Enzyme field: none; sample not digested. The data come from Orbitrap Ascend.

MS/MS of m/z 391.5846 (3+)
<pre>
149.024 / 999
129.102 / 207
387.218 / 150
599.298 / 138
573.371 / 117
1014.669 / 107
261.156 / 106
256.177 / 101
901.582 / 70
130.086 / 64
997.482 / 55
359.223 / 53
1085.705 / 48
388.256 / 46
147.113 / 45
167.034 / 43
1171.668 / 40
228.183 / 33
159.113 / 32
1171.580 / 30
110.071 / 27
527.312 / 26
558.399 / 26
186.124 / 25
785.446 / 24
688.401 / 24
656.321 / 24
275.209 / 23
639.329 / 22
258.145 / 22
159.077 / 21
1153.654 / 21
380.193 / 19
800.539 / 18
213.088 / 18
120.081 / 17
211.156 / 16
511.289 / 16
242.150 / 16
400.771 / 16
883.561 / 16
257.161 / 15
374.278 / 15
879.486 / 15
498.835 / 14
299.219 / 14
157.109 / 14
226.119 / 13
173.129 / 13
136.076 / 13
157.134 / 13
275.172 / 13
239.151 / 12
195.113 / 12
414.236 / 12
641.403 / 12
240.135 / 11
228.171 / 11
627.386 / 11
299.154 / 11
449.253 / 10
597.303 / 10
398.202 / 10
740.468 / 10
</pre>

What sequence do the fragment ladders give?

Charge 3+ and m/z 391.5846 put the neutral mass of the precursor at 1171.732 Da.

The y ladder begins at 19.018 (water plus a proton) and is read from the C-terminus:
y1 147.113: +128.095 = K
y2 275.209: +128.096 = K
y3 374.278: +99.069 = V
y5 558.399: +184.121 = a mass that would fit A + L/I
y7 800.539: +242.140 = a mass that would fit E + L/I, or K + N
y8 901.582: +101.043 = T
y9 1014.669: +113.087 = L/I
y10 1085.705: +71.036 = A
From the last y ion to the whole peptide (MH+): 87.03 = S

Partial sequence: SALT[gap 242.140][gap 184.121]VKK. Any L could be I.

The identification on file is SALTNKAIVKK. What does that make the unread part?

- NK: calculated 242.138, observed 242.140
- AI: calculated 184.121, observed 184.121
Peptide mass: 1171.729 Da (calculated).

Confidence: 99%
Annotated peaks: y(1)-H2O (129.102) | y(1)-NH3 (130.086) | y(1) (147.113) | b(2) (159.077) | y(2) (275.209) | y(3) (374.278) | y(7)++ (400.771) | y(9)-H2O++ (498.835) | y(5) (558.399) | y(7) (800.539) | y(8) (901.582) | y(9) (1014.669) | y(10) (1085.705)
Likely also present: RVMPDGKIQK (3+, m/z 391.23): b(2) (256.177) | y(2) (275.172) | b(3) (387.218) | y(3) (388.256) | y(5) (573.371) | b(5) (599.298) | b(6) (656.321) | y(6) (688.401)